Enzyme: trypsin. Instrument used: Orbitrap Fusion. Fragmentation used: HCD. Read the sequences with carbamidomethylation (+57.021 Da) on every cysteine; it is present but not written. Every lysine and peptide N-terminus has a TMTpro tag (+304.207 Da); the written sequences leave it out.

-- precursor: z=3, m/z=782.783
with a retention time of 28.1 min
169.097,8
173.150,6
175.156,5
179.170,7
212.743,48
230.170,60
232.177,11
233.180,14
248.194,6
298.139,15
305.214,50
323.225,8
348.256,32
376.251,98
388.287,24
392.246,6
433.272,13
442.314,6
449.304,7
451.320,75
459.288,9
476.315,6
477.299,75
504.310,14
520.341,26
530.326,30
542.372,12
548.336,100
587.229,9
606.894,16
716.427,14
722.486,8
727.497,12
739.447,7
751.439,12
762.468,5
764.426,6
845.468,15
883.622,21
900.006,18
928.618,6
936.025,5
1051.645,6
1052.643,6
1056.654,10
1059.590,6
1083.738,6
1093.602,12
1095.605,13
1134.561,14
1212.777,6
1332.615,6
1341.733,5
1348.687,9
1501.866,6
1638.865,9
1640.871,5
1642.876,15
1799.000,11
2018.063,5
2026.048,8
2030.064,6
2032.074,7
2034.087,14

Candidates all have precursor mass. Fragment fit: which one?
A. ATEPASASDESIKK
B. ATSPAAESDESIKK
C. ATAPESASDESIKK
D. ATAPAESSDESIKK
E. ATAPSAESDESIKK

Answer: D
Matching the b and y ions to the spectrum gives 10 for A, 10 for B, 13 for C, 17 for D and 13 for E.

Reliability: 0.99
Interpreted peaks: 548.34: b3 | 376.25: b1 | 451.32: y1 | 477.30: b2 | 305.21: cleaved tag | 348.26: a1 | 530.33: b3-H2O | 520.34: a3 | 883.62: y2 | 900.01: y11(2+) | 606.89: y5(2+) | 298.14: internal PAE | 845.47: b6 | 716.43: b5 | 1134.56: b9 | 751.44: y8(2+) | 542.37: y4(2+) | 1799.00: y11 | 459.29: b2-H2O | 587.23: internal PAESSD | 169.10: internal AP | 449.30: a2 | 1083.74: y4 | 1212.78: y5 | 1501.87: y8 | 1332.62: b11-H2O | 442.31: y2(2+) | 762.47: internal ESIK